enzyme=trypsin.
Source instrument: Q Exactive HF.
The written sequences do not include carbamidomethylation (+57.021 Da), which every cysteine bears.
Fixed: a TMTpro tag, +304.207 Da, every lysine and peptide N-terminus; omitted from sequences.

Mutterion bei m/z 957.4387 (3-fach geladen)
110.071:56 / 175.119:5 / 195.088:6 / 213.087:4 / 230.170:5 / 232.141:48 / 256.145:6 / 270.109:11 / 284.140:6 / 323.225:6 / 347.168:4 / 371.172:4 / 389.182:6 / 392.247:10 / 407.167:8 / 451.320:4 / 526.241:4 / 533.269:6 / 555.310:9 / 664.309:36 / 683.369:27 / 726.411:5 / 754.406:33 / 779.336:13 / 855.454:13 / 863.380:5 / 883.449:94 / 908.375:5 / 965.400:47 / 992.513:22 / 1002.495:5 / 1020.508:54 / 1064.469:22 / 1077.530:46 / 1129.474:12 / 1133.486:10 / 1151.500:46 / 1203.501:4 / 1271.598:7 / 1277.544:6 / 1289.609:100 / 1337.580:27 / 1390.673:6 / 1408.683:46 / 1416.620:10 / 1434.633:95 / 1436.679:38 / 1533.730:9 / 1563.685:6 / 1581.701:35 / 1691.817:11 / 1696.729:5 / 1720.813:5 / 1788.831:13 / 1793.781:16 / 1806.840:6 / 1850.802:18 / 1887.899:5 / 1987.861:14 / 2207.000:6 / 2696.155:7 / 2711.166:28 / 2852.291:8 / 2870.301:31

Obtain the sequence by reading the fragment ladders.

Neutral mass 2869.294 Da (precursor m/z 957.4387, 3+).

y fragments, read from the C-terminus, starting with one water and one proton (19.018):
y1 175.119: +156.101 = R
y2 232.141: +57.022 = G
y3 347.168: +115.027 = D
y5 533.269: +186.101 = a gap that could be S + V
y6 664.309: +131.040 = M
y7 779.336: +115.027 = D
y8 908.375: +129.039 = E
y9 965.400: +57.025 = G
y10 1064.469: +99.069 = V
y11 1151.500: +87.031 = S
y12 1337.580: +186.080 = W
y13 1434.633: +97.053 = P
y14 1581.701: +147.068 = F
y15 1696.729: +115.028 = D
y16 1793.781: +97.052 = P
y17 1850.802: +57.021 = G
y18 1987.861: +137.059 = H
Step from the final y ion to the whole peptide (MH+): 882.44 = an open gap

b ions, from the N-terminus, starting at a proton (1.007):
b1 392.247: +391.240 = S with the terminal +304.21
b2 555.310: +163.063 = Y
b3 683.369: +128.059 = Q
b4 754.406: +71.037 = A
b5 883.449: +129.043 = E
b6 1020.508: +137.059 = H
b7 1077.530: +57.022 = G
b9 1289.609: +212.079 = a gap that could be D + P
b10 1436.679: +147.070 = F
b11 1533.730: +97.051 = P
b13 1806.840: +273.110 = a gap that could be C(+57.02) + L/I, or S + W
b(n) 2207.000: +400.160 = an open gap

These steps get as far as SYQAEHGPDFPWSVGEDM<186.101>DGR, leaving the gaps open.

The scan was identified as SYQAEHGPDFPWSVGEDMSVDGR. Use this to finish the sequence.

- SV: calculated 186.100, observed 186.101
Peptide mass: 2869.294 Da (calculated).

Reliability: very high, 99%
Marked peaks: 175.119 y1 | 232.141 y2 | 347.168 y3 | 533.269 y5 | 664.309 y6 | 779.336 y7 | 908.375 y8 | 965.400 y9 | 1064.469 y10 | 1151.500 y11 | 1337.580 y12 | 1434.633 y13 | 1581.701 y14 | 1696.729 y15 | 1793.781 y16 | 1850.802 y17 | 1987.861 y18 | 392.247 b1 | 555.310 b2 | 683.369 b3 | 754.406 b4 | 883.449 b5 | 1020.508 b6 | 1077.530 b7 | 1289.609 b9 | 1436.679 b10 | 1533.730 b11 | 1806.840 b13 | 2207.000 b17 | 1133.486 y11-H2O | 1416.620 y13-H2O | 1563.685 y14-H2O | 1002.495 b6-H2O | 1271.598 b9-H2O | 1788.831 b13-H2O | 1887.899 b14-H2O | 726.411 a4 | 855.454 a5 | 992.513 a6 | 1408.683 a10 | 2870.301 p | 195.088 HG internal | 213.087 PD internal | 256.145 PW-CO internal | 270.109 GPD internal | 284.140 PW internal | 371.172 PWS internal | 407.167 HGPD internal | 110.071 immonium H